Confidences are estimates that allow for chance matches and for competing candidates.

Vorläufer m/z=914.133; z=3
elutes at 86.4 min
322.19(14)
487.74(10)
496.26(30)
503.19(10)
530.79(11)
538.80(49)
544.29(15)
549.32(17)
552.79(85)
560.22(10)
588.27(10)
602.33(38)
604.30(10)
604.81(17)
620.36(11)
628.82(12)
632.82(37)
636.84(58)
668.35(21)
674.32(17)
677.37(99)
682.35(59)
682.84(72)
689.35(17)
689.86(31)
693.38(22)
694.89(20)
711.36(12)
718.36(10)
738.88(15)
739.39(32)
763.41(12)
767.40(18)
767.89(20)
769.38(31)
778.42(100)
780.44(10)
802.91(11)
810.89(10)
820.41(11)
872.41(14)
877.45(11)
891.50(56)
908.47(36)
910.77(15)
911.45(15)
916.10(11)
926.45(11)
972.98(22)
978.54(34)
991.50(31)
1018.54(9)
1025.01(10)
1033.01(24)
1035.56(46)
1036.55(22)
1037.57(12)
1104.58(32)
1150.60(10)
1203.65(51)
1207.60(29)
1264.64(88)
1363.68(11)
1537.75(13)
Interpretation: NLIDHGINNIVC[+57.0215]IGGDGSLTGANLFR
Chance of being right: 99%
Alternative assignments: n/a
Formula: C117H190N36O38S | Monoisotopic mass: 2739.3762 Da | Explained intensity: 68% | Backbone bonds with an ion: 16 of 25 | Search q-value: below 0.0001 | Precursor neutral mass: 2739.377 Da | Order not fixed by the main ion series: N1-I7, N23-R26
Explained peaks: 778.42 [y(7)], 677.37 [y(6)], 1264.64 [y(13)], 552.79 [b(10)^2], 682.84 [b(12)^2 isotope], 682.35 [b(12)^2], 891.50 [y(8)], 1203.65 [b(11)], 1035.56 [y(10)], 602.33 [b(11)^2], 632.82 [y(13)^2], 908.47 [precursor-NH3^3], 978.54 [y(9)], 1104.58 [b(10)], 991.50 [b(9)], 769.38 [y(15)^2], 496.26 [b(9)^2], 1207.60 [y(12)], 972.98 [b(19)-H2O^2], 767.40 [b(14)^2], 549.32 [y(4)], 689.35 [y(14)^2], 738.88 [b(13)^2], 544.29 [b(10)-NH3^2], 1537.75 [y(15)], 763.41 [b(7)], 877.45 [b(8)], 620.36 [y(5)], 1363.68 [b(12)], 1150.60 [y(11)], 487.74 [b(9)-NH3^2], 604.30 [y(12)^2], 1018.54 [y(10)-NH3]

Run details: The biological source of the sample is Adineta vaga. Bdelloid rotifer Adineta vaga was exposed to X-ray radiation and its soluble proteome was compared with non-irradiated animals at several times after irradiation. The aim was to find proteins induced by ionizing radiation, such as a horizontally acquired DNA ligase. Sample conditions: material: whole animal soluble protein extract. The protease here was trypsin. Which instrument? timsTOF Pro.